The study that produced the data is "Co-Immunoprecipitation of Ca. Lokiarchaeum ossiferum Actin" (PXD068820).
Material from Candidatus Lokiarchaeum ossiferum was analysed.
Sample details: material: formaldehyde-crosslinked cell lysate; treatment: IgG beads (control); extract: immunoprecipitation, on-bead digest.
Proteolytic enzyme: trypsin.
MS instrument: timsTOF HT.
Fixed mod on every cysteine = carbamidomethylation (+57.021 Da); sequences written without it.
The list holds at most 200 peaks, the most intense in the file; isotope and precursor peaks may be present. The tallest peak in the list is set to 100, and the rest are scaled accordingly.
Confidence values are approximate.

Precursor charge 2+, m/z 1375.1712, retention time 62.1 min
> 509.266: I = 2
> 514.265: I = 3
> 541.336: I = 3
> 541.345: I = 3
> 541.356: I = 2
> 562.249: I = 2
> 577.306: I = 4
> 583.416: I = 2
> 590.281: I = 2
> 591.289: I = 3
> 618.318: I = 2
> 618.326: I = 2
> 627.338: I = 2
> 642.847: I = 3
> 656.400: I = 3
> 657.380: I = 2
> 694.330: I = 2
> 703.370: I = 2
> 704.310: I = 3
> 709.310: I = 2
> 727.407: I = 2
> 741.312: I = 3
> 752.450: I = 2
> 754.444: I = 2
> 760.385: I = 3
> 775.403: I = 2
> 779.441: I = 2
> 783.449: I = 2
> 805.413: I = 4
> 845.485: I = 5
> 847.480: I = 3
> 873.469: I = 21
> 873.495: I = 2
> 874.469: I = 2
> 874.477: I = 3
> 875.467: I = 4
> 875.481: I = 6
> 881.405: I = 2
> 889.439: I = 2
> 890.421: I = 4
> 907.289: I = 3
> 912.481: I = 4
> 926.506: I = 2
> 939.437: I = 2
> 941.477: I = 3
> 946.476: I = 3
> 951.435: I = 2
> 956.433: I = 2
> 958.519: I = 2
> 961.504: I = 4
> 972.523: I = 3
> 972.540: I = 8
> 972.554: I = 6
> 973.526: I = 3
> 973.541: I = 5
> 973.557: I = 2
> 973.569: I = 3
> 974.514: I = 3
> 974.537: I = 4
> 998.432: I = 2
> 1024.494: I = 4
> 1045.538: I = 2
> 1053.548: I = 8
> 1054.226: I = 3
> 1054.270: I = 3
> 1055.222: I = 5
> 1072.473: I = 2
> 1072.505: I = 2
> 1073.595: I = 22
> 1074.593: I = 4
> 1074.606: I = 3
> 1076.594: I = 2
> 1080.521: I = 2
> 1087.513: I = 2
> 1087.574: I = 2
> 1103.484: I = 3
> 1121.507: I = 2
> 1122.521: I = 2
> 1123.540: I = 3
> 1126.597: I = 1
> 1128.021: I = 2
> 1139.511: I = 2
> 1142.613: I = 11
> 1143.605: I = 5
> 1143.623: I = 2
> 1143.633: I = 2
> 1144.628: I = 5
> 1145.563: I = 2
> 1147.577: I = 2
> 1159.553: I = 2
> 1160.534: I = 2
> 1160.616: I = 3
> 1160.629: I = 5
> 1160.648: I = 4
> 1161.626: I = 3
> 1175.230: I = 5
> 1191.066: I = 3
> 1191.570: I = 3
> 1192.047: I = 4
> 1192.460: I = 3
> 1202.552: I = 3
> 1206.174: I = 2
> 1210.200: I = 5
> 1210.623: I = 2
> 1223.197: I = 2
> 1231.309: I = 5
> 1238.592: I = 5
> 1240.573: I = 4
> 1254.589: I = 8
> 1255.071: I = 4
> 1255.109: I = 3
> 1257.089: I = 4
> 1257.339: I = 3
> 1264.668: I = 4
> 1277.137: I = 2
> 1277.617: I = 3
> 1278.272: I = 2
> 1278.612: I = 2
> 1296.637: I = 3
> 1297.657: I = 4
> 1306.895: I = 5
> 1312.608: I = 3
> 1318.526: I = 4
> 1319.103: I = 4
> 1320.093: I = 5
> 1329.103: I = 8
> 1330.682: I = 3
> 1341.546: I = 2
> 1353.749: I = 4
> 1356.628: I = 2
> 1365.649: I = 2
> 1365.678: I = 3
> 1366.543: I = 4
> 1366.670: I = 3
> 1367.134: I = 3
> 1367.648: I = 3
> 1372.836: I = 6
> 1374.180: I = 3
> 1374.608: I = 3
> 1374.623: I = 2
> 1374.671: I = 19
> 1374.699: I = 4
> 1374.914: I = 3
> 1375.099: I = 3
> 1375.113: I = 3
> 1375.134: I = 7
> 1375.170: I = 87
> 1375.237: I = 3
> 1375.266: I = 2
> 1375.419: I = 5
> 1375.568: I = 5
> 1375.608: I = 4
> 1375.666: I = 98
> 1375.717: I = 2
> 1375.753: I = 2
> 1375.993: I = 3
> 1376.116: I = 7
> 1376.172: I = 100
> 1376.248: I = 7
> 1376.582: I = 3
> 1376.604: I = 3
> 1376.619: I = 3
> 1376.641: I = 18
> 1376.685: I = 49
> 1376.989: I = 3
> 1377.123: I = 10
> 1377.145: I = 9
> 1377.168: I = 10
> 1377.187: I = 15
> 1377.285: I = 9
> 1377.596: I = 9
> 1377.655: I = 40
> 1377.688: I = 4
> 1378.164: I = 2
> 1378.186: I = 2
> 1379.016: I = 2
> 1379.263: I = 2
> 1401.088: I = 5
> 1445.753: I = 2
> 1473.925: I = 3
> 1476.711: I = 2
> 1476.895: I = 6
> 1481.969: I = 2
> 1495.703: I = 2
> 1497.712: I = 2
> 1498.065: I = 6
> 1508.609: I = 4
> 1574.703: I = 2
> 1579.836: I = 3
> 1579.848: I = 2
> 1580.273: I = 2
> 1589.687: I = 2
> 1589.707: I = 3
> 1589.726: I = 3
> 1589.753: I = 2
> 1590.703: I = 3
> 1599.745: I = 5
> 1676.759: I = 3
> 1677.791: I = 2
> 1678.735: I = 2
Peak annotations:
y5 541.345
y7 +PN 752.450
y8 +C 912.481
y9 +C 1072.505
y10 +S 1159.553
y14 1589.726
y15 +S 1676.759
y20++ 1080.521
y22++ +DE 1202.552
b5 590.281
b6 +L 703.370
b7 +G 760.385
b8 +L 873.469
b9 +V 972.540
b10 +T 1073.595
b11 +S 1160.616
y12-H2O++ 709.310
b11-H2O 1142.613
precursor++ 1375.170
b8 M+1 874.469
b8 M+1 874.477
b9 M+1 973.541
b10 M+1 1074.593
b10 M+1 1074.606
b11-H2O M+1 1143.623
b11 M+1 1161.626
Best match: VVFDELGLVTSPGEFSCCPNPVGLR - 90%
Modifications: only the fixed ones
Chemical formula: C121H189N31O38S2
Mass error: +1.0 ppm
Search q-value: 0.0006
Protein match: H(2):CoB-CoM heterodisulfide,ferredoxin reductase subunit B (NEF87_001640, A0ABY6HPB2)
Position in protein: 25-49
Taxon: Candidatus Lokiarchaeum